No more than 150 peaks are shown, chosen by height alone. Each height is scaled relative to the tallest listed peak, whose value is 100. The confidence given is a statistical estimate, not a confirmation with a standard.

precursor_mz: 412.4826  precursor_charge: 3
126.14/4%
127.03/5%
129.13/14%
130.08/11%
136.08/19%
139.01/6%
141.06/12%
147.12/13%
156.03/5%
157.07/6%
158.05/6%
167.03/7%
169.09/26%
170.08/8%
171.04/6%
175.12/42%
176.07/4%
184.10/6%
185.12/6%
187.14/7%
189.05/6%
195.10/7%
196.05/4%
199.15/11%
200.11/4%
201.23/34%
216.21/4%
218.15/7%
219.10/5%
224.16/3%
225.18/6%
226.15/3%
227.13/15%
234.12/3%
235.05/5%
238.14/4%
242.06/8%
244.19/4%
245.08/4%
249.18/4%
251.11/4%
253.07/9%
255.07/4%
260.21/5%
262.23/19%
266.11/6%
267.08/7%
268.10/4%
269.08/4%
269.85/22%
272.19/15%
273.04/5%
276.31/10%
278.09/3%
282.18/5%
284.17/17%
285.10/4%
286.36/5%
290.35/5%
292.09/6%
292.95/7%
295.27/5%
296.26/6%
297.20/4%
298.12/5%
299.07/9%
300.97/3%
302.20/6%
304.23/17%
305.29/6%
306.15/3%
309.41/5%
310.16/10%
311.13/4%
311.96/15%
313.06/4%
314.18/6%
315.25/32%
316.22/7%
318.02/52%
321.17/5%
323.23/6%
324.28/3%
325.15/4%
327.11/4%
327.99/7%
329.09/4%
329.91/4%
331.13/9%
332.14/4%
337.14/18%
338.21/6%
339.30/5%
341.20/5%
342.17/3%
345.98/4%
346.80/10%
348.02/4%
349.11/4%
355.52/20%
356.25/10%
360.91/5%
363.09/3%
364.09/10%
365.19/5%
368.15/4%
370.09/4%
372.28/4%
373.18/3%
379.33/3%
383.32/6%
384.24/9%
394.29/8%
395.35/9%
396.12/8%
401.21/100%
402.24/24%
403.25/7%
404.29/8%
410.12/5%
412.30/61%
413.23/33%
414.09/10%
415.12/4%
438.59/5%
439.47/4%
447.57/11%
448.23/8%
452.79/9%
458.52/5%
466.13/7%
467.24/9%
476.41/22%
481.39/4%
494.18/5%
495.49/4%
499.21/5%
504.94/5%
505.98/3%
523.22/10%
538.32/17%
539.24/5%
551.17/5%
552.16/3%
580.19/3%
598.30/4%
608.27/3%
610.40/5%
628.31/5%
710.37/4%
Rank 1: EGGS(ph)DGDHPER
Est. probability: 99%
PTMs: phosphorylation on S4 | Molecular formula: C44H67N16O24P | Theoretical neutral mass: 1234.4252 Da | Explained intensity: 23% | Backbone bonds with an ion: 6 of 10 | Source protein: 17S U2 SnRNP complex component HTATSF1 (Htatsf1, Q8BGC0) | Observed mass: 1234.426 Da
Ion assignments:
b2-H2O 169.09
y1 175.12
b2 187.14
y3++ 201.23
y2 304.23
y3-NH3 384.24
y3 401.21
y3 isotope 402.24
y9-H3PO4++ 476.41
y4 538.32
y4 isotope 539.24
y6 710.37

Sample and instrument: The sample was prepared from Mus musculus. Measurements were performed with Orbitrap Fusion Lumos as the instrument. Fragments were measured at unit resolution, so match them within 0.5 m/z.